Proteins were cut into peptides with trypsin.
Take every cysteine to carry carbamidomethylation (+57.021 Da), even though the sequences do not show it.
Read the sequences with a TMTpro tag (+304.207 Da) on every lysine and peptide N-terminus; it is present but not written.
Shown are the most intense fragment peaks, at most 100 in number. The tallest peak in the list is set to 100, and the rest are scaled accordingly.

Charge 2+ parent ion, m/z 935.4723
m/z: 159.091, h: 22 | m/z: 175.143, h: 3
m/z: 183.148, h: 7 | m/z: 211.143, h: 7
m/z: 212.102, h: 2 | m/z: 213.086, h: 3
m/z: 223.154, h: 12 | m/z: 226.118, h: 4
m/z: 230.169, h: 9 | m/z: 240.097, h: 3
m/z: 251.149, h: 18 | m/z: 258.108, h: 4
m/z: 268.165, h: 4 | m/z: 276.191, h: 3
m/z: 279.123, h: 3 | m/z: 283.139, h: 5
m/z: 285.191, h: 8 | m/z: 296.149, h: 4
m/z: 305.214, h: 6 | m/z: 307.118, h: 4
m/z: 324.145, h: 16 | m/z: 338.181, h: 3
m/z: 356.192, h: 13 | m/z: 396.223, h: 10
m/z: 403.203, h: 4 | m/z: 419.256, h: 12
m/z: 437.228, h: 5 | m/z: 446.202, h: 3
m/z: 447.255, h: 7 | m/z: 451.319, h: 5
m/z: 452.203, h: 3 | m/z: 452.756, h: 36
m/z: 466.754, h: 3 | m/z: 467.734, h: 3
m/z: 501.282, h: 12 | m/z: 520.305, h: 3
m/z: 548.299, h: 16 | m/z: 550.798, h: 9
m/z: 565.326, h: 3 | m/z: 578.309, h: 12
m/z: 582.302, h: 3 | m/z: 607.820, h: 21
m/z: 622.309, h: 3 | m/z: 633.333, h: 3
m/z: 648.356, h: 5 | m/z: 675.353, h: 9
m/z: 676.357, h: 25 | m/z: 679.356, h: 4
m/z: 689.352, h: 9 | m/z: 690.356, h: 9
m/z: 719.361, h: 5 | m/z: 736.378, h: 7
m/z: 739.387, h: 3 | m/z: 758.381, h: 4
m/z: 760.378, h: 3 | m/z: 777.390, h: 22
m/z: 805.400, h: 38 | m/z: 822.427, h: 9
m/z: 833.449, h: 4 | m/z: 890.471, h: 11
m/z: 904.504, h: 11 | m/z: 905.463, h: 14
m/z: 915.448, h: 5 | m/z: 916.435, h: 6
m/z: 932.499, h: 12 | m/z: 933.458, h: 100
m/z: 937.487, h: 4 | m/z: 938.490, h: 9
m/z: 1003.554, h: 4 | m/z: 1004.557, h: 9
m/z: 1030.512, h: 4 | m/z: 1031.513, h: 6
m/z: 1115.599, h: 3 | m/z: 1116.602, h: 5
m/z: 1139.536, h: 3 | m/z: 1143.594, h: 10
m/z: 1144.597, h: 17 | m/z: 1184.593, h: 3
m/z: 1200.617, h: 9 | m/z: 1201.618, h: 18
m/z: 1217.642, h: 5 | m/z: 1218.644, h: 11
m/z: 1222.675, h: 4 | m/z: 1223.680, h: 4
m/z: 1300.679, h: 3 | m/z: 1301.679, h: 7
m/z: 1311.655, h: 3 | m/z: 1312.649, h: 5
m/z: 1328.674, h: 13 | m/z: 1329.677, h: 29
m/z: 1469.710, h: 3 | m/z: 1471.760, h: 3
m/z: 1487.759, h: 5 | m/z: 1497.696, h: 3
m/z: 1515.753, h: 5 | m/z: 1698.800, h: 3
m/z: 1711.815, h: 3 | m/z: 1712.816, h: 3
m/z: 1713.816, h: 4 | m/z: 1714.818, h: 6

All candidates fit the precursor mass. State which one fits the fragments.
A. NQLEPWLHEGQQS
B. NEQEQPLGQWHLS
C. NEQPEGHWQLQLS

Choice B, NEQEQPLGQWHLS. Series b and y, matched ions: 1 for A, 11 for B and 3 for C.

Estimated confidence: 99%
Fragment matches: 933.46 [b5] | 805.40 [b4] | 676.36 [b3] | 159.09 [imm(W)] | 548.30 [b2] | 905.46 [a5] | 356.19 [y3] | 1328.67 [b9] | 419.26 [b1] | 1143.59 [b7] | 396.22 [int(QPLG)] | 1200.62 [b8] | 822.43 [y7-H2O] | 916.44 [b5-NH3] | 305.21 [whole tag] | 915.45 [b5-H2O] | 437.23 [int(WHL)] | 719.36 [int(PLGQWH)] | 648.36 [a3] | 937.49 [y8] | 1030.51 [b6] | 268.17 [int(PLG)] | 1115.60 [a7] | 338.18 [y3-H2O] | 520.31 [a2] | 1311.66 [b9-NH3] | 582.30 [int(PLGQW)] | 452.20 [int(QWH)] | 1300.68 [a9]